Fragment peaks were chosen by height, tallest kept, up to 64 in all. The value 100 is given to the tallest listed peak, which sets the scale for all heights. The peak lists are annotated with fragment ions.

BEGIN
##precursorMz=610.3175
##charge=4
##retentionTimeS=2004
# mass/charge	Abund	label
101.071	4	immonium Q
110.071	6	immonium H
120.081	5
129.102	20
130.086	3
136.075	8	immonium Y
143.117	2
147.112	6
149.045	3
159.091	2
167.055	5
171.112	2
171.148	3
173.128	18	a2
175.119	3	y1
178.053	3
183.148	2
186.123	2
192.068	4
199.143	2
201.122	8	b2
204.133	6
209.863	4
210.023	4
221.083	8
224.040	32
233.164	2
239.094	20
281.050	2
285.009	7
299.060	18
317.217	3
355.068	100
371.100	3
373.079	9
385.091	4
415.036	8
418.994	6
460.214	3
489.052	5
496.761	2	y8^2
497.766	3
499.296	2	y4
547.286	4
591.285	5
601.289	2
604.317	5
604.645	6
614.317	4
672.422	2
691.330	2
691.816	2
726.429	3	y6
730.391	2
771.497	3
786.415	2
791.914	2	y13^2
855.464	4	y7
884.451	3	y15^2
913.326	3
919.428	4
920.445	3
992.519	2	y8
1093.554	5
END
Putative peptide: TVVADNAGQGYKEIHEINPNLR [strong, 90%]
Formula: C105H168N32O35
Precursor error: +2.4 ppm
Intensity explained: 15%
Backbone bonds with an ion: 8 of 21
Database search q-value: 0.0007
Order taken from the database: T1-V2, V3-A7, G8-Q9, G10-I14, I17-N18, P19-L21

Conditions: Peptides were produced with trypsin as the protease. Spectra were acquired on Q Exactive HF.